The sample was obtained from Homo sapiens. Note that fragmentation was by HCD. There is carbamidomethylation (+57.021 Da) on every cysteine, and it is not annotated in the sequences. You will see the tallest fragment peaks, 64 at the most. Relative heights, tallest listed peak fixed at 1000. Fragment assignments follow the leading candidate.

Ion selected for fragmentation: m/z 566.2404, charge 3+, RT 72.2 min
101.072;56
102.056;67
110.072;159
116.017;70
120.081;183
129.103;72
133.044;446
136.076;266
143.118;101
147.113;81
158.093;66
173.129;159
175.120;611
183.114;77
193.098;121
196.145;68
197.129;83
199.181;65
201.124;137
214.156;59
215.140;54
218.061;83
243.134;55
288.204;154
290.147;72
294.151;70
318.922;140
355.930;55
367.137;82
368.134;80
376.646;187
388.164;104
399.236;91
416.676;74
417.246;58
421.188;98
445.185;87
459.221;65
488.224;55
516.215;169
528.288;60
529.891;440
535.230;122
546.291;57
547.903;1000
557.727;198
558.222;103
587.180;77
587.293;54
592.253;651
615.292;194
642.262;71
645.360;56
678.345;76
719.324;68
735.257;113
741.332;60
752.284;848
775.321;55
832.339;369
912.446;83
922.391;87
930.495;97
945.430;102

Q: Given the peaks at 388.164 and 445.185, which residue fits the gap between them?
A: It works out to 57.021, which fits glycine (G) (residue mass 57.021).

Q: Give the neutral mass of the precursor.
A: (m/z − 1.00728) × 3 = 1695.699 Da.

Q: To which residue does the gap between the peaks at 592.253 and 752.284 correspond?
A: A gap of 160.031 fits cysteine (C) with carbamidomethylation, residue mass 160.031.

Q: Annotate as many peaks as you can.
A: 175.120 -> y1 | 290.147 -> y2 | 421.188 -> y3 | 535.230 -> y4 | 592.253 -> y5 | 752.284 -> y6 | 376.646 -> y6²⁺ | 922.391 -> y8 | 388.164 -> b3 | 445.185 -> b4 | 615.292 -> b6 | 775.321 -> b7 | 832.339 -> b8 | 416.676 -> b8²⁺ | 945.430 -> b9 | 158.093 -> y1-NH3 | 735.257 -> y6-NH3 | 368.134 -> y6-NH3²⁺ | 587.293 -> a6 | 218.061 -> internal CG | 110.072 -> immonium H | 133.044 -> immonium C(cam) | 136.076 -> immonium Y

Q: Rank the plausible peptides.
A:
#1 SYHGAVCGLCGNMDR: 0.99

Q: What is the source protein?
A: IgGFc-binding protein (FCGBP, Q9Y6R7), residues 1806 to 1820.

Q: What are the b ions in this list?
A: b3, b4, b6, b7, b8 and b9.